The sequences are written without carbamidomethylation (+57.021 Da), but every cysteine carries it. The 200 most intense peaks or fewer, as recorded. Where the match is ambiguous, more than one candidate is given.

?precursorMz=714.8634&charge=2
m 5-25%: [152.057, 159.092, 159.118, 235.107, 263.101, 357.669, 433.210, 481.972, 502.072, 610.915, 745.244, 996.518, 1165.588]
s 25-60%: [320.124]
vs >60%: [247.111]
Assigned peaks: 247.111 y(2), 996.518 y(9), 263.101 b(2), 320.124 b(3), 433.210 b(4), 235.107 a(2)
Putative peptide: DFGIVPTHTITPM (high)
Modified residues: none
Chemical formula: C65H101N15O19S
Theoretical neutral mass: 1427.7119 Da
Intensity explained: 72%
Backbone bonds with an ion: 4 of 12
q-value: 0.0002
Measured neutral mass: 1427.712 Da
Residues whose order the peaks leave open: D1-F2, V5-T11, P12-M13

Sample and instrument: Sample species: Caenorhabditis elegans. Recorded for this sample: material: whole worm lysate, RNA bait pulldown; time: gravid adult; medium: NGM plates with E. coli HB101. Digestion enzyme: trypsin. Acquisition was done on Q Exactive. Peaks come from MaxQuant's processed lists, in which most multiply charged fragments are given as 1+.